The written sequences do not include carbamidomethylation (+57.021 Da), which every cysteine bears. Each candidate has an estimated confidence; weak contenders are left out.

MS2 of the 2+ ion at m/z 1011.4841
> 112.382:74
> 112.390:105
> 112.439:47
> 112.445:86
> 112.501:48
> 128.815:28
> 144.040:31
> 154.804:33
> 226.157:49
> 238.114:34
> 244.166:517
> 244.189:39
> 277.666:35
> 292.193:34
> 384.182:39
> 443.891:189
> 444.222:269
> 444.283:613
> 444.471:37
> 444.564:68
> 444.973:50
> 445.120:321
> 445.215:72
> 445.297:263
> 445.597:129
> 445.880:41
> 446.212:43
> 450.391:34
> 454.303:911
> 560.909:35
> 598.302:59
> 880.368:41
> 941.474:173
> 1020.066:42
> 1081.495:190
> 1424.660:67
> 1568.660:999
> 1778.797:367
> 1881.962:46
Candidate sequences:
- SRQPEPEQEPGMSDPLPK (prob. 60%)
Assigned peaks: 226.157 y2-H2O; 244.166 y2; 454.303 y4; 598.302 b5; 941.474 y9; 1081.495 b9; 1424.660 y13; 1568.660 b14; 1778.797 b16

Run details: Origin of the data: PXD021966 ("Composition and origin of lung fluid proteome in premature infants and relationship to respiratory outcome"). The sample was prepared from Homo sapiens. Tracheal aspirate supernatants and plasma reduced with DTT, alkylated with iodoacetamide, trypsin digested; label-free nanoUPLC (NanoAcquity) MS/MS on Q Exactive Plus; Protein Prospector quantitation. Recorded for this sample: material: tracheal aspirate; clinical group: intubated premature infant with lung injury. Digestion: trypsin. The experiment used HCD for fragmentation.